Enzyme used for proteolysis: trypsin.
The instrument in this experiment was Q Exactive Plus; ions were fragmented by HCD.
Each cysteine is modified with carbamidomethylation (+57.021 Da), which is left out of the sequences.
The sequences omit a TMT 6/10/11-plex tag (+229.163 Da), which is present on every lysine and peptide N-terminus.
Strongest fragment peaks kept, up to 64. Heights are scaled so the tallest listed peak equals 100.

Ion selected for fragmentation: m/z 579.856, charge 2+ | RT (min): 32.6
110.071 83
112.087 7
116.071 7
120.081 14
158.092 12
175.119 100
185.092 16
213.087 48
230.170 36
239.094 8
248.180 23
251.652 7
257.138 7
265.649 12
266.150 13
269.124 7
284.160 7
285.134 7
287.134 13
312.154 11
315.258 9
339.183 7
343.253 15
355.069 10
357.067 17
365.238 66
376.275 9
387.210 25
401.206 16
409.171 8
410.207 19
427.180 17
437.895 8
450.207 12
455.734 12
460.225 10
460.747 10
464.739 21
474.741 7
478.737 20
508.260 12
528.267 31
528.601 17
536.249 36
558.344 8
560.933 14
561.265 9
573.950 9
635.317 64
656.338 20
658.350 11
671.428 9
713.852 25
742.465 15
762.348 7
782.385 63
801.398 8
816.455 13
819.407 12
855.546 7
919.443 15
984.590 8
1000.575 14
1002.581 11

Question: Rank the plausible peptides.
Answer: ISQLALER [0.99]

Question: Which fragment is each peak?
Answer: 175.12: y1, 816.46: y7, 343.25: b1, 558.34: b3, 671.43: b4, 742.47: b5, 855.55: b6, 984.59: b7, 158.09: y1-NH3, 287.13: y2-NH3, 315.26: a1, 112.09: imm. R-NH3, 230.17: cleaved tag